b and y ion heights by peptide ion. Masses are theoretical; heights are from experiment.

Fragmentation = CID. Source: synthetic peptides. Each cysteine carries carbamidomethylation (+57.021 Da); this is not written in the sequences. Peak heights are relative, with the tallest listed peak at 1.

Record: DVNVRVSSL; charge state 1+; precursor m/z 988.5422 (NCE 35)
(329.146,0.03) b3
(405.234,0.01) y4
(428.214,0.03) b4
(561.336,0.02) y5
(584.315,0.11) b5
(660.404,0.04) y6
(683.383,0.02) b6
(770.416,0.03) b7
(774.447,0.03) y7
(857.448,0.08) b8
(873.515,1.00) y8

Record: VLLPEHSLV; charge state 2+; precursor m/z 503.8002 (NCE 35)
(213.160,0.57) b2
(228.134,0.01) y4^2+
(231.170,0.01) y2
(318.202,0.01) y3
(326.244,0.32) b3
(341.182,0.02) y6^2+
(345.203,0.01) b6^2+
(388.719,0.03) b7^2+
(397.724,0.30) y7^2+
(423.297,0.01) b4
(445.261,0.25) b8^2+
(454.266,0.02) y8^2+
(455.261,0.01) y4
(552.339,0.01) b5
(584.304,0.01) y5
(681.357,1.00) y6
(689.398,0.01) b6
(776.430,0.04) b7
(794.441,0.68) y7
(889.514,0.17) b8
(907.525,0.01) y8

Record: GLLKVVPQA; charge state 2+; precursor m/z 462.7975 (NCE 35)
(171.113,0.03) b2
(218.114,0.01) y2
(256.184,0.01) b5^2+
(284.197,0.02) b3
(305.718,0.01) b6^2+
(315.166,0.69) y3
(321.203,0.01) y6^2+
(354.244,0.02) b7^2+
(377.745,0.02) y7^2+
(412.292,0.02) b4
(414.235,0.06) y4
(418.274,1.00) b8^2+
(434.287,0.01) y8^2+
(511.360,0.06) b5
(513.303,0.02) y5
(610.429,0.93) b6
(641.398,0.03) y6
(707.481,0.03) b7
(754.482,0.05) y7
(835.540,0.02) b8

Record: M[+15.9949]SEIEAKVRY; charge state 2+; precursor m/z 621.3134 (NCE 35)
(182.081,0.06) y1
(235.075,0.34) b2
(318.695,0.03) y5^2+
(338.182,0.41) y2
(364.117,0.47) b3
(383.216,0.83) y6^2+
(403.192,0.01) b7^2+
(437.251,0.56) y3
(439.758,0.95) y7^2+
(477.201,0.15) b4
(504.280,0.19) y8^2+
(530.776,0.80) b9^2+
(547.796,0.13) y9^2+
(565.346,0.43) y4
(606.244,0.25) b5
(636.383,0.84) y5
(677.281,0.12) b6
(765.425,1.00) y6
(805.376,0.06) b7
(878.509,0.69) y7
(904.444,0.15) b8
(1007.552,0.22) y8
(1060.546,0.02) b9
(1094.584,0.07) y9

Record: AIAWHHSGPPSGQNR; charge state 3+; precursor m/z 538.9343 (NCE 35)
(175.119,0.01) y1
(185.128,0.08) b2
(209.114,0.01) y3^2+
(256.166,0.04) b3
(281.141,0.01) y5^2+
(289.162,0.01) y2
(290.156,0.01) b5^2+
(329.667,0.02) y6^2+
(358.685,0.01) b6^2+
(378.193,0.33) y7^2+
(402.201,0.02) b7^2+
(406.704,0.02) y8^2+
(417.220,0.01) y3
(430.712,0.06) b8^2+
(442.245,0.03) b4
(450.220,0.05) y9^2+
(474.242,0.04) y4
(479.238,0.14) b9^2+
(518.750,0.10) y10^2+
(527.765,0.05) b10^2+
(561.274,0.06) y5
(579.304,0.03) b5
(587.279,0.25) y11^2+
(599.791,0.01) b12^2+
(658.327,0.25) y6
(680.319,0.22) y12^2+
(715.837,1.00) y13^2+
(716.363,0.51) b6
(720.842,0.01) b14^2+
(755.379,0.04) y7
(772.379,0.02) y14^2+
(803.395,0.01) b7
(812.401,0.03) y8
(860.416,0.09) b8
(899.433,0.04) y9
(957.469,0.01) b9
(1036.492,0.04) y10

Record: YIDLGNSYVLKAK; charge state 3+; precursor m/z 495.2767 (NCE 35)
(147.113,0.01) y1
(218.150,0.01) y2
(230.168,0.01) y4^2+
(277.155,0.08) b2
(279.702,0.01) y5^2+
(346.245,0.01) y3
(361.234,0.01) y6^2+
(392.182,0.03) b3
(404.750,0.01) y7^2+
(459.329,0.02) y4
(461.771,0.01) y8^2+
(490.282,0.01) y9^2+
(505.266,0.01) b4
(546.824,0.04) y10^2+
(558.397,0.02) y5
(562.287,0.01) b5
(604.338,1.00) y11^2+
(660.880,0.08) y12^2+
(669.359,0.01) b12^2+
(676.330,0.01) b6
(721.461,0.01) y6
(763.362,0.01) b7
(808.493,0.01) y7
(922.536,0.01) y8
(926.425,0.01) b8
(979.557,0.01) y9
(1025.494,0.01) b9
(1138.578,0.01) b10

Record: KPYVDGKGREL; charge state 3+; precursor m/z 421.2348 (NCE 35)
(132.102,0.01) y1
(195.113,0.01) b3^2+
(209.126,0.01) y3^2+
(226.155,0.01) b2
(237.637,0.01) y4^2+
(261.145,0.01) y2
(301.685,0.01) y5^2+
(302.160,0.01) b5^2+
(330.195,1.00) y6^2+
(330.671,1.00) b6^2+
(387.709,0.01) y7^2+
(389.218,0.01) b3
(394.719,0.01) b7^2+
(417.246,0.01) y3
(437.243,0.01) y8^2+
(474.267,0.08) y4
(488.287,0.01) b4
(501.280,0.01) b9^2+
(518.775,0.05) y9^2+
(567.301,0.37) y10^2+
(602.362,0.01) y5
(603.314,0.25) b5
(659.383,0.01) y6
(660.335,0.01) b6
(774.410,0.01) y7
(873.479,0.01) y8
(1036.542,0.01) y9

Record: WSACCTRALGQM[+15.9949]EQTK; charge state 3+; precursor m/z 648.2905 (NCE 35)
(248.160,0.01) y2
(253.134,0.01) y4^2+
(274.119,0.03) b2
(326.652,0.01) y5^2+
(345.156,0.01) b3
(376.219,0.01) y3
(390.681,0.01) y6^2+
(419.192,0.05) y7^2+
(461.687,0.02) b7^2+
(475.734,0.03) y8^2+
(497.205,0.04) b8^2+
(505.186,0.07) b4
(505.262,0.07) y4
(511.253,0.01) y9^2+
(553.747,0.07) b9^2+
(582.258,0.01) b10^2+
(589.303,0.08) y10^2+
(639.827,0.19) y11^2+
(646.287,0.01) b11^2+
(652.297,0.02) y5
(665.217,0.01) b5
(719.805,0.21) b12^2+
(719.842,0.21) y12^2+
(766.265,0.01) b6
(780.356,0.06) y6
(784.326,0.03) b13^2+
(799.858,0.42) y13^2+
(835.376,1.00) y14^2+
(837.377,0.32) y7
(848.355,0.02) b14^2+
(878.892,0.52) y15^2+
(898.879,0.06) b15^2+
(922.366,0.01) b7
(950.461,0.03) y8
(993.403,0.01) b8
(1021.498,0.02) y9
(1106.487,0.01) b9
(1163.508,0.01) b10
(1177.599,0.01) y10

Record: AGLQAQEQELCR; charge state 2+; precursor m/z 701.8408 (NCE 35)
(242.150,0.12) b3
(335.150,0.37) y2
(370.208,0.17) b4
(417.692,0.01) y6^2+
(441.246,0.18) b5
(448.234,0.41) y3
(481.722,0.03) y7^2+
(517.240,0.01) y8^2+
(569.304,0.20) b6
(577.276,0.42) y4
(581.269,0.33) y9^2+
(637.812,0.21) y10^2+
(666.322,0.15) y11^2+
(705.335,0.02) y5
(826.405,0.17) b8
(834.377,0.67) y6
(955.448,0.22) b9
(962.436,0.72) y7
(1033.473,1.00) y8
(1068.532,0.26) b10
(1161.532,0.09) y9
(1228.563,0.18) b11
(1274.616,0.01) y10